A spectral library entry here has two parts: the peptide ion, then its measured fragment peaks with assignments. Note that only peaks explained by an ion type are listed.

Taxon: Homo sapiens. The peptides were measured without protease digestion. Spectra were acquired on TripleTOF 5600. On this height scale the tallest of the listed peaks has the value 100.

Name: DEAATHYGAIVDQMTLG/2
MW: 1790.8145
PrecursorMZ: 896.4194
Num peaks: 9
245.075 51 b2
316.119 33 b3
625.257 36 b6
916.382 58 b9
1029.464 76 b10
1128.532 100 b11
1243.562 76 b12
1371.613 64 b13
1603.711 39 b15
Reliability: firm, 99%